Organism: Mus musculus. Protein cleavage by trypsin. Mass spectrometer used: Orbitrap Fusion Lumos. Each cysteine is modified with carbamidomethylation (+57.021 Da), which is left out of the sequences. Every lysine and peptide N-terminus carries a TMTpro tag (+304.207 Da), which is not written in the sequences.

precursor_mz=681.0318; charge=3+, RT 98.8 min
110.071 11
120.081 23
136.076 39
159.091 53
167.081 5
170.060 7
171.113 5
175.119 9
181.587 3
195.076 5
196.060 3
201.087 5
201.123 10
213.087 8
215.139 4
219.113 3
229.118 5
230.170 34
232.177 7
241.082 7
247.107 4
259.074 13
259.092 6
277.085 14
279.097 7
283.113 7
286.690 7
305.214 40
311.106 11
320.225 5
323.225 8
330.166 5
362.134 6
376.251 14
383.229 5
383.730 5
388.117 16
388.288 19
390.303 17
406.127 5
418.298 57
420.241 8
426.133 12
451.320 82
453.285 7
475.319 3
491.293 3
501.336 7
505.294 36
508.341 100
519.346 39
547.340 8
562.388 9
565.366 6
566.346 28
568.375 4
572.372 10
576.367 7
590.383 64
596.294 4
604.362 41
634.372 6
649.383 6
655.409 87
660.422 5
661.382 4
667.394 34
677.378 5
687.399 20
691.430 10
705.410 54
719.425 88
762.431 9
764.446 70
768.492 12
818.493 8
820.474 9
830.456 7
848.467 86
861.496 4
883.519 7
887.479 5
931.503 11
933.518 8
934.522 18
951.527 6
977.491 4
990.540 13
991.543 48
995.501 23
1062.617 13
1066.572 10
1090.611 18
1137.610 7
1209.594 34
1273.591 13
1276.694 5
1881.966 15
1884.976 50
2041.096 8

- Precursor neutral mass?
  2040.074 Da, calculated as (m/z − 1.00728) × 3.

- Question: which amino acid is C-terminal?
  K, that is, lysine.

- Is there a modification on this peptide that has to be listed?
  Yes. Modification list: oxidation on M6.

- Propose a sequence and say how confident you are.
  ITAEEM(ox)YDIFGK
Estimated confidence: confident, 99%

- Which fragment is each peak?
  imm. F at 120.081 | imm. Y at 136.076 | int. AE at 201.087 | int. DI-CO at 201.123 | int. DI at 229.118 | int. EE-H2O at 241.082 | int. EM(ox)-H2O at 259.074 | int. EE at 259.092 | int. EM(ox) at 277.085 | int. YD at 279.097 | int. M(ox)Y-CO at 283.113 | cleaved tag at 305.214 | int. M(ox)Y at 311.106 | int. EEM(ox)-H2O at 388.117 | a(1) at 390.303 | int. EEM(ox) at 406.127 | b(1) at 418.298 | int. M(ox)YD at 426.133 | y(1) at 451.320 | b(2)-H2O at 501.336 | y(2) at 508.341 | b(2) at 519.346 | a(3) at 562.388 | b(3)-H2O at 572.372 | b(3) at 590.383 | y(3) at 655.409 | a(4) at 691.430 | b(4) at 719.425 | y(4) at 768.492 | a(5) at 820.474 | b(5)-H2O at 830.456 | b(5) at 848.467 | y(5) at 883.519 | b(6)-CH4SO at 931.503 | b(6)-H2O at 977.491 | b(6) at 995.501 | b(8)-CH4SO at 1209.594 | b(8) at 1273.591
Probable co-eluting peptide: AEVTLDGVWPTDK (3+, m/z 680.38): b(2) at 505.294 | y(2) at 566.346 | b(3) at 604.362 | y(3) at 667.394 | b(4) at 705.410 | y(4) at 764.446 | b(5) at 818.493 | b(6) at 933.518 | b(7) at 990.540